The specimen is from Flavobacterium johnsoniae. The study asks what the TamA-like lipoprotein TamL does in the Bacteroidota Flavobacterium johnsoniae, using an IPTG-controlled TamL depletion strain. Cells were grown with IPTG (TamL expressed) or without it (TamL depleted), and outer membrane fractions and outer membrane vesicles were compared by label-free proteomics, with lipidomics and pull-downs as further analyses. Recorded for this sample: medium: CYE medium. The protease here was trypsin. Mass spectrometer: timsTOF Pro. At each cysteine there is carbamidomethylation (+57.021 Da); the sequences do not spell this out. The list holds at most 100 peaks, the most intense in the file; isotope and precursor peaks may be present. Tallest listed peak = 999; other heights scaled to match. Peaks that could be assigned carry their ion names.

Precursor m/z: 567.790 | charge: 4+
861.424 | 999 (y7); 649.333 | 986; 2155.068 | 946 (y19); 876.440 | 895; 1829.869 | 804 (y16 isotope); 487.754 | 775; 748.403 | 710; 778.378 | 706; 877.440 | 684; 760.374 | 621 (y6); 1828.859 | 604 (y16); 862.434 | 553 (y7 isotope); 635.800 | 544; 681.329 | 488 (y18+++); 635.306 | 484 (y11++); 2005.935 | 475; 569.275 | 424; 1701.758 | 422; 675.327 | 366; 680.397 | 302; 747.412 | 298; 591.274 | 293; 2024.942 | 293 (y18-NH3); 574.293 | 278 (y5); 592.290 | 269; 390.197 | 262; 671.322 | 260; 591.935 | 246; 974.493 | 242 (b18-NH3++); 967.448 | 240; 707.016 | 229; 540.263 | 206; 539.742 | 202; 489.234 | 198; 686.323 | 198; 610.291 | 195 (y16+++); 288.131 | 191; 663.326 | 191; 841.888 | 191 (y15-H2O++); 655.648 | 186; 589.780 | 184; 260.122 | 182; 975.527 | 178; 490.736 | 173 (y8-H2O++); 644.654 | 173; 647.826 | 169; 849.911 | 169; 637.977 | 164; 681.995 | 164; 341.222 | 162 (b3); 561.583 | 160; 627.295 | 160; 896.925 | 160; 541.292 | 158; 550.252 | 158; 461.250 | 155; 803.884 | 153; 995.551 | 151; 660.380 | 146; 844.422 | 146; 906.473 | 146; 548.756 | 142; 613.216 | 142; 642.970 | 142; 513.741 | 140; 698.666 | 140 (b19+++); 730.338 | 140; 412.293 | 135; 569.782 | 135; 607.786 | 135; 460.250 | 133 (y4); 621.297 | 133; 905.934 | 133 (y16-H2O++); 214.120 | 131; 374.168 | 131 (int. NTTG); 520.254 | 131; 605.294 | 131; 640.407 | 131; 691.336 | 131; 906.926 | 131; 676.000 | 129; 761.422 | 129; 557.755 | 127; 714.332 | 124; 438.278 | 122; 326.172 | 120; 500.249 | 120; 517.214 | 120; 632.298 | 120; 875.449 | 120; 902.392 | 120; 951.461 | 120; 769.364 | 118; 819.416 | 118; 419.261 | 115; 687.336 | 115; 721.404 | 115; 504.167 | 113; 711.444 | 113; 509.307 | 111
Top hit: LLNVKDNTTGVDHTWNGVER (prob. 0.99)
Modified residues: none
Formula: C97H154N30O33
Monoisotopic mass: 2267.1295 Da
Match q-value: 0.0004
Residues whose order the peaks leave open: K5-T9, G10-H13, G17-E19